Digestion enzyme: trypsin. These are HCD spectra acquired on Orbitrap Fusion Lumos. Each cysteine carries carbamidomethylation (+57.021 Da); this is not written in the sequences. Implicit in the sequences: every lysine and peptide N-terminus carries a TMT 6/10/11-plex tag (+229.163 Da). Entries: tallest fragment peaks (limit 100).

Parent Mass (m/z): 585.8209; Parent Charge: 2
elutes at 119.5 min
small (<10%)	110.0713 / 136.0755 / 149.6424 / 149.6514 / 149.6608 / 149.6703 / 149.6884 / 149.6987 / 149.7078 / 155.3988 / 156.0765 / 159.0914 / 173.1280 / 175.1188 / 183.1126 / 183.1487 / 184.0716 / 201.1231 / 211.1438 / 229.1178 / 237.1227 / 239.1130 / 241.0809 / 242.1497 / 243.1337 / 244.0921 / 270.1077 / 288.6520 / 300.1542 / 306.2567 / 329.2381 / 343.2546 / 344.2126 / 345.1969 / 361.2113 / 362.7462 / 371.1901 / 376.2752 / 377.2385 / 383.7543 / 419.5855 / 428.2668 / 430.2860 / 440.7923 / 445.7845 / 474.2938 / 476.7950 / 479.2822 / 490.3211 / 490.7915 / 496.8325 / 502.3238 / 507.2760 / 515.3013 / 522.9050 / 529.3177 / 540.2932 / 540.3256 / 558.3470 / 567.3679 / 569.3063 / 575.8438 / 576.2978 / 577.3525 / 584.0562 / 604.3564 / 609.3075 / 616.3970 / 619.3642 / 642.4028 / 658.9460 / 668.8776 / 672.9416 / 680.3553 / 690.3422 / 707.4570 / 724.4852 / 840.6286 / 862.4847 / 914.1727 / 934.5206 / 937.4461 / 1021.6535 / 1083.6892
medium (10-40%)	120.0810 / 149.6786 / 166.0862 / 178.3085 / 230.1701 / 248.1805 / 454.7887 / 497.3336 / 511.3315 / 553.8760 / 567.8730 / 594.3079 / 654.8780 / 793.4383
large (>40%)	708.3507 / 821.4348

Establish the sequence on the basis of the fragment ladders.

The precursor, m/z 585.8209 with charge state 2+, has neutral mass 1169.627 Da.

Reading from the N-terminal end, the b series starts at a proton (1.007):
b1 344.2126: +343.2053 = N with the terminal +229.16
b2 507.2760: +163.0634 = Y
b3 594.3079: +87.0319 = S
b4 708.3507: +114.0428 = N
b5 821.4348: +113.0841 = L/I
b6 934.5206: +113.0858 = L/I
Remainder from the last b ion to MH+ minus water: 218.10 = a gap that may be A + F (this step gives no order)

Together the steps give NYSNLL{218.10}, with each open stretch written as its mass. Mass does not tell L from I, so L stands for either.

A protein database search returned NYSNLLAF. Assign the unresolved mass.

The gap of 218.10 is AF, calculated 218.106.
The peptide's calculated mass is 1169.628 Da.

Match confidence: near certain, 99%
Identified fragments:
y(1) 166.0862
y(2) 237.1227
b(1) 344.2126
b(2) 507.2760
b(3) 594.3079
b(4) 708.3507
b(5) 821.4348
b(6) 934.5206
b(3)-18 576.2978
b(4)-18 690.3422
a(2) 479.2822
a(4) 680.3553
a(5) 793.4383
immonium F 120.0810
immonium Y 136.0755
whole tag 230.1701